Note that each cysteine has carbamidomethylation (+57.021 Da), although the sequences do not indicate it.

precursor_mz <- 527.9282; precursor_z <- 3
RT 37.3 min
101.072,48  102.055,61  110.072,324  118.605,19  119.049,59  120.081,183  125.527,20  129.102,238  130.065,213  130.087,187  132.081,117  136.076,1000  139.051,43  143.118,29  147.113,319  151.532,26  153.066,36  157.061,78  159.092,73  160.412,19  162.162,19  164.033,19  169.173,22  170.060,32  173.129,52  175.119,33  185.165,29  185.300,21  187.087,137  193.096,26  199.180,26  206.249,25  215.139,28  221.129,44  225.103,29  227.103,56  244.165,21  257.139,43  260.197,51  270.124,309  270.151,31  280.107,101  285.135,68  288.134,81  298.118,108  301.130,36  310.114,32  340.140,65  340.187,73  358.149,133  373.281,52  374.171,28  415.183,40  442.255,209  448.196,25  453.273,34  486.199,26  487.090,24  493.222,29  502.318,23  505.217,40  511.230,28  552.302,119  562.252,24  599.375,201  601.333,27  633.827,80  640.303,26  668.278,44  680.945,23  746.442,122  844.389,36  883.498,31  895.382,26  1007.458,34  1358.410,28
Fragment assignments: 147.113 y1; 260.197 y2; 373.281 y3; 502.318 y4; 599.375 y5; 746.442 y6; 883.498 y7; 442.255 y7²⁺; 552.302 y9²⁺; 633.827 y10²⁺; 129.102 y1-H2O; 130.087 y1-NH3; 298.118 b2-H2O; 102.055 a1; 288.134 a2; 227.103 internal PE; 257.139 internal HF-CO; 285.135 internal HF; 301.130 internal YH; 340.187 internal PEL; 358.149 internal GYH; 374.171 internal FPE; 448.196 internal YHF; 453.273 internal PELI; 505.217 internal GYHF; 511.230 internal HFPE; 110.072 imm. H; 120.081 imm. F; 136.076 imm. Y; 159.092 imm. W
Candidate sequences:
1. EWYGYHFPELIK: 0.99
Calculated mass: 1580.7664 Da; Error: -2.3 ppm; Bonds covered: 9 of 11; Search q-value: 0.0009; Stretches of unproven order: E1-W2, G4-Y5

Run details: Digest: trypsin. Instrument of acquisition: Q Exactive HF.